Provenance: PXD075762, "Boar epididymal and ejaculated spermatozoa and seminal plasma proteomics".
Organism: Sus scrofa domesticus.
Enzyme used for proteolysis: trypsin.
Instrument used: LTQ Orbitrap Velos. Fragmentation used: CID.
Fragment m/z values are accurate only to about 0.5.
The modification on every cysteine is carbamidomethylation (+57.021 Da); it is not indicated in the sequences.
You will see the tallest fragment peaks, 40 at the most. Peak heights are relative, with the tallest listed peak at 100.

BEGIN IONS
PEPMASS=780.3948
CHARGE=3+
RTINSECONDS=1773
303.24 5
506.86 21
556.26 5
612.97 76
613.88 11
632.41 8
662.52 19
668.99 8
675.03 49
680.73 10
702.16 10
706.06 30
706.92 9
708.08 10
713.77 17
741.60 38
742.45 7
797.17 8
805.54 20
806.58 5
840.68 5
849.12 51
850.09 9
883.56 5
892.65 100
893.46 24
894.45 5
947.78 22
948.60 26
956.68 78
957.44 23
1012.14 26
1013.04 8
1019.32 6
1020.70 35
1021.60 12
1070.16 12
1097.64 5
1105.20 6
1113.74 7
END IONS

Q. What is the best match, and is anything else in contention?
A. LSVQQSSQASVPDSHRLSEQR 99%

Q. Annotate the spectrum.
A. {"303.24": "y2", "632.41": "y5", "506.86": "y8++", "612.97": "y10++", "662.52": "y11++", "706.06": "y12++", "741.60": "y13++", "805.54": "y14++", "849.12": "y15++", "892.65": "y16++", "956.68": "y17++", "1020.70": "y18++", "680.73": "y18+++", "1070.16": "y19++", "713.77": "y19+++", "1113.74": "y20++", "556.26": "b5", "708.08": "b14++", "1019.32": "b19++", "883.56": "y16-H2O++", "1097.64": "b11-H2O"}

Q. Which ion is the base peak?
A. The ion observed at m/z 892.65 is y16++. It represents the last 16 residues (SSQASVPDSHRLSEQR), charge 2+.